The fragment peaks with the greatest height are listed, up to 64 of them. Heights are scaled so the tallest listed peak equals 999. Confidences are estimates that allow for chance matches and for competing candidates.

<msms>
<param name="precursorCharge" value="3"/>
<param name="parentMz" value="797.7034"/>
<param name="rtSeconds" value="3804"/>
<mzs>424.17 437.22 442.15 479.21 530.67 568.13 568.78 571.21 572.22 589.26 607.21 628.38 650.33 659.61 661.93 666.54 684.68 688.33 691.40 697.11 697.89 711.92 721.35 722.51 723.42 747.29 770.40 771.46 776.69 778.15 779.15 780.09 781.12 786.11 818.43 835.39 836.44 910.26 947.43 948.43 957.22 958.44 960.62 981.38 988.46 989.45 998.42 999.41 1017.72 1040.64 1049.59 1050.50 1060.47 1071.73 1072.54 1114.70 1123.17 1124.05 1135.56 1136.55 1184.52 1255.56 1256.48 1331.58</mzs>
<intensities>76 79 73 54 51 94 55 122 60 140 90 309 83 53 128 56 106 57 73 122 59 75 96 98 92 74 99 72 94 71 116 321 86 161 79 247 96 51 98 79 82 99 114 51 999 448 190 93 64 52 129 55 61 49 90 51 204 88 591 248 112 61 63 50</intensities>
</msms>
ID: TM[+15.9949]ADKLAAEIM[+15.9949]DAYNNQGGAFK
ID confidence: very high
Precursor mass error: +0.1 ppm | Backbone bonds with an ion: 13 of 21 | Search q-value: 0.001 | Observed mass: 2390.088 Da
Peak assignments:
ion	m/z
y5	479.21
b10²⁺	530.67
y6-H2O	589.26
y6	607.21
b12²⁺	661.93
y12²⁺	666.54
b13-H2O²⁺	688.33
b13²⁺	697.11
y7	721.35
b7	747.29
b8	818.43
y8	835.39
y8+i	836.44
b9	947.43
b17²⁺	957.22
y9-NH3	981.38
y9	998.42
y9+i	999.41
b20-H2O²⁺	1040.64
b20²⁺	1049.59
b10	1060.47
b21²⁺	1123.17
y11	1184.52
y12	1331.58

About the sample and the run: Protein digestion was performed with trypsin. Fragmentation was carried out by CID, with LTQ Orbitrap Velos as the instrument. Expect fragment mass errors of up to 0.5 m/z.